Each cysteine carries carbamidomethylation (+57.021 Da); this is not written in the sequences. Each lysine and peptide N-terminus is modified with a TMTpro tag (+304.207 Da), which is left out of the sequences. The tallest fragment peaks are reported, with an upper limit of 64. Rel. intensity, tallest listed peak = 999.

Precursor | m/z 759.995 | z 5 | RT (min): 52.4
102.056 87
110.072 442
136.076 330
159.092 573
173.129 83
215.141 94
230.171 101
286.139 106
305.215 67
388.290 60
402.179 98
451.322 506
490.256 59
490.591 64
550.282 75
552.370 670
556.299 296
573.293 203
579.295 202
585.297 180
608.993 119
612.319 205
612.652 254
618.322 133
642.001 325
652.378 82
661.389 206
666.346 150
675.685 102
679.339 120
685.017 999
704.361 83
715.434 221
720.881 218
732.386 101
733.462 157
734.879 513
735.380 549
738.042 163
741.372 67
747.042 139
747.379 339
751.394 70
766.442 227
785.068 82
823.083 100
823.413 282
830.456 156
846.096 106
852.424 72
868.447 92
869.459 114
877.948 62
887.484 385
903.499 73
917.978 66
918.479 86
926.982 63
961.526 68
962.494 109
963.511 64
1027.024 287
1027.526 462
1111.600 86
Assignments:
451.322,y1+ +K
552.370,y2+ +T
715.434,y3+ +Y
830.456,y4+ +D
887.484,y5+ +G
1111.600,b7+
556.299,b7++
666.346,b9++ +GY
734.879,b10++ +H
490.256,b10+++
585.297,b13+++ +PTS
926.982,b14++ +V
618.322,b14+++
962.494,b15++ +A
642.001,b15+++
1027.024,b16++ +E
685.017,b16+++
747.042,b17+++ +W
823.083,b19+++ +LD
868.447,b13-H2O++
917.978,b14-H2O++
286.139,internal PTS
102.056,immonium E
110.072,immonium H
136.076,immonium Y
159.092,immonium W
305.215,whole tag
490.591,b10+++ isotope
735.380,b10++ isotope
747.379,b17+++ isotope
823.413,b19+++ isotope
918.479,b14-H2O++ isotope
1027.526,b16++ isotope
Top hit: MRPIGHDGYHPTSVAEWLDSIELGDYTK
Posterior probability: 0.99
Mods: only the fixed ones; Formula: C158[13C]14H261N39[15N]4O51S; Monoisotopic mass: 3794.9223 Da; Share of listed intensity explained: 71%; Backbone bonds with an ion: 14 of 27; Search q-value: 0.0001; Source protein: Ankyrin repeat and sterile alpha motif domain-containing protein 1B (Anks1b, Q8BIZ1); Location: 875-902; Residues the ladder does not order: M1-D7, G8-Y9, P11-S13, L18-D19, S20-L23

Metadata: The specimen is from Mus musculus. Conditions of this sample: material: medial prefrontal cortex. Proteins were subjected to digestion with trypsin. The instrument in this experiment was Orbitrap Fusion Lumos.